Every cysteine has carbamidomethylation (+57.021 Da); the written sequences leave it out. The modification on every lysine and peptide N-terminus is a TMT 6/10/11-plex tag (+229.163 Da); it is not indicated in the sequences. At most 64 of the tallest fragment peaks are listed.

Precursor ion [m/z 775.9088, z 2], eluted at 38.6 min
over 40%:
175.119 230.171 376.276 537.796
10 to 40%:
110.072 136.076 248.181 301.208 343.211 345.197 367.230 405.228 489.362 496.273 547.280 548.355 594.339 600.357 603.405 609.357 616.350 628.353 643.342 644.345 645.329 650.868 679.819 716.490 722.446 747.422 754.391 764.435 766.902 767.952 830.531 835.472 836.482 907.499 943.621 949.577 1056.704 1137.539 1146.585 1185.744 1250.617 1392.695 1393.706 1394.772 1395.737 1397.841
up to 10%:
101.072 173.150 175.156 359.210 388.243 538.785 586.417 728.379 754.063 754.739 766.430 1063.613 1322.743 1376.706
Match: ASVESLSQDVMR
Probability: 0.90
Chemical formula: C61[13C]4H112N17[15N]O23S
Monoisotopic mass: 1549.7973 Da
Precursor error: +3.7 ppm
Bonds covered: 5 of 11
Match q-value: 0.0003
From protein: Vacuolar protein sorting-associated protein 52 homolog (Vps52, O55166)
Position in protein: 651-662
Peak assignments:
* 101.072 = Imm-Q
* 175.119 = y1
* 230.171 = whole tag
* 301.208 = b1
* 388.243 = b2
* 405.228 = y3
* 616.350 = b4
* 766.902 = prec-18^2
* 1146.585 = b9
* 1250.617 = y11
* 1376.706 = b11
Further peaks fit a co-eluting peptide: HEIININLK (2+), giving y1 376.276, y2 489.362, b2 496.273, y3 603.405, b3 609.357, y4 716.490, b4 722.446, y5 830.531, b5 836.482, y6 943.621, y7 1056.704, b7 1063.613, y8 1185.744

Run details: Source species: Rattus norvegicus. Digestion was done with trypsin. Instrument: Q Exactive HF (fragmentation by HCD).